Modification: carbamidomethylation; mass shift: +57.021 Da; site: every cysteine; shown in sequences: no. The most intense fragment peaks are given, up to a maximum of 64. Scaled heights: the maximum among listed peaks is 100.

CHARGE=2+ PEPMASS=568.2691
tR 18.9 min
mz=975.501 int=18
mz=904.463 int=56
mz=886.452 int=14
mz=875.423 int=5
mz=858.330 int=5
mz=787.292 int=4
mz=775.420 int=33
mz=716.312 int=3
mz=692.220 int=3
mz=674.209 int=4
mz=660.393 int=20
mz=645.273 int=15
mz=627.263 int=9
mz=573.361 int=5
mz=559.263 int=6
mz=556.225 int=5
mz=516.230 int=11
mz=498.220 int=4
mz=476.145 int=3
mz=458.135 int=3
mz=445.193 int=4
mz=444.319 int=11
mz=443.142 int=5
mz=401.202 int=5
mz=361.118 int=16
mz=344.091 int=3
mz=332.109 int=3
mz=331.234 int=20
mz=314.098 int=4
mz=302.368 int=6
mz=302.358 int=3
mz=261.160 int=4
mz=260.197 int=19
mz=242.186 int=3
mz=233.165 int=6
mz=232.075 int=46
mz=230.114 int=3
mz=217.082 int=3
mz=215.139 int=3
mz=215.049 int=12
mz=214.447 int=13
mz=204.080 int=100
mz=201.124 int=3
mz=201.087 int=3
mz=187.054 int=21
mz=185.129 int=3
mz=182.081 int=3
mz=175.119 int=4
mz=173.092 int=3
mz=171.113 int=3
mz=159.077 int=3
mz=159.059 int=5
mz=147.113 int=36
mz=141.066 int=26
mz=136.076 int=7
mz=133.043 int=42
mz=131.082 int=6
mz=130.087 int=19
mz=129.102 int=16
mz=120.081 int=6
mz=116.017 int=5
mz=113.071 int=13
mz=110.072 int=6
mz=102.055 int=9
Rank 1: CAEDSELAIK
Assignment confidence: 0.99
Mods: only the fixed ones
Molecular formula: C46H78N12O19S
Theoretical neutral mass: 1134.5227 Da
Error: +0.8 ppm
Cleavages seen: 9 of 9
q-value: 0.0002
Measured neutral mass: 1134.524 Da
Order not fixed by the main ion series: none
Marked peaks: 204.080 [a2] | 904.463 [y8] | 232.075 [b2] | 133.043 [a1] | 147.113 [y1] | 775.420 [y7] | 331.234 [y3] | 660.393 [y6] | 260.197 [y2] | 130.087 [y1-NH3] | 975.501 [y9] | 129.102 [y1-H2O] | 361.118 [b3] | 886.452 [y8-H2O] | 444.319 [y4] | 102.055 [immonium E] | 559.263 [precursor-H2O++] | 573.361 [y5] | 401.202 [int SELA] | 858.330 [b8-H2O] | 445.193 [int DSEL] | 314.098 [int EDS-H2O] | 674.209 [b6-H2O] | 787.292 [b7-H2O] | 476.145 [b4] | 692.220 [b6] | 173.092 [int AE-CO] | 185.129 [int LA] | 242.186 [y2-H2O] | 217.082 [int SE] | 201.087 [int AE] | 332.109 [int EDS] | 458.135 [b4-H2O]

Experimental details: Species of origin: Legionella pneumophila. The peptides result from digestion with trypsin. Spectra from Q Exactive, fragmentation method HCD.